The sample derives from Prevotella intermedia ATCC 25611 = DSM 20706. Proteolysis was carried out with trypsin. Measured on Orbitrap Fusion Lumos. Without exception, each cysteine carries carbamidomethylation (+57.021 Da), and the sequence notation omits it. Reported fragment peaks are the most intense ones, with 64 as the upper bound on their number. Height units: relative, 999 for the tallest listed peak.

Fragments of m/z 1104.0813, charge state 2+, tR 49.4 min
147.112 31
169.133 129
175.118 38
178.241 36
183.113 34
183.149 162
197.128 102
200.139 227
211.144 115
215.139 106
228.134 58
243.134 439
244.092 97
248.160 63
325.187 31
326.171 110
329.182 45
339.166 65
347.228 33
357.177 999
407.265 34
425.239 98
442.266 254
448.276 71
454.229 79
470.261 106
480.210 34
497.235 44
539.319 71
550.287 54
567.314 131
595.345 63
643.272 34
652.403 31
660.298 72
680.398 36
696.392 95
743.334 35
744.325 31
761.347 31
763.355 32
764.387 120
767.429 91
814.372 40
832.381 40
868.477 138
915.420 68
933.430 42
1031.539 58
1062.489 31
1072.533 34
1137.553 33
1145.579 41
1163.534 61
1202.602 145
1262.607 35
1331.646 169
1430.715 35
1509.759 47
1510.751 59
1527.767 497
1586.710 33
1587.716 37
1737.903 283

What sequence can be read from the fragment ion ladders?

Neutral precursor mass: 2206.148 Da, from m/z 1104.0813 at charge 2+.

y ions read from the C-terminal end; the starting point is water plus a proton (19.018):
y1 147.112: +128.094 = K
y2 248.160: +101.048 = T
y3 347.228: +99.068 = V
y4 448.276: +101.048 = T
y5 595.345: +147.069 = F
y6 696.392: +101.047 = T
y7 767.429: +71.037 = A
y8 868.477: +101.048 = T
y9 1031.539: +163.062 = Y
y10 1145.579: +114.040 = N
y11 1202.602: +57.023 = G
y12 1331.646: +129.044 = E
y13 1430.715: +99.069 = V
y14 1527.767: +97.052 = P
y16 1737.903: +210.136 = a gap (could be L/I + P, in either order)
Beyond the last y ion, up to the whole peptide (MH+): 469.25 = a gap that this step does not resolve

b series, read from the N-terminus, starting from a proton (1.007):
b2 243.134: +242.127 = a gap (could be E + L/I, or K + N, in either order)
b3 357.177: +114.043 = N
b4 470.261: +113.084 = L/I
b5 567.314: +97.053 = P
b6 680.398: +113.084 = L/I

Sequence with mass gaps: <gap 242.127>NLPLPVEGNYTATFTVTK. L stands for leucine or isoleucine, which have the same mass.

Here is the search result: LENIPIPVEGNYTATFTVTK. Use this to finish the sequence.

242.127 = LE (calculated 242.127)
Its calculated mass is 2206.152 Da, and the precursor gives 2206.148.

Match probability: 0.99
Identified fragments: y1 = 147.112; internal PV-CO = 169.133; internal IP-CO = 183.149; internal PV = 197.128; internal NI-CO = 200.139; internal IP = 211.144; a2 = 215.139; internal NI = 228.134; b2 = 243.134; internal EN = 244.092; y2 = 248.160; internal NIP = 325.187; internal PVE = 326.171; a3 = 329.182; b3-H2O = 339.166; y3 = 347.228; b3 = 357.177; internal PIPV = 407.265; a4 = 442.266; y4 = 448.276; internal ENIP = 454.229; b4 = 470.261; internal PVEGN = 497.235; a5 = 539.319; b5-NH3 = 550.287; b5 = 567.314; y5 = 595.345; a6 = 652.403; internal PVEGNY = 660.298; b6 = 680.398; y6 = 696.392; y14^2 = 764.387; y7 = 767.429; y8 = 868.477; y9 = 1031.539; y10 = 1145.579; y11 = 1202.602; y12 = 1331.646; y13 = 1430.715; y14-H2O = 1509.759; y14-NH3 = 1510.751; y14 = 1527.767; y16 = 1737.903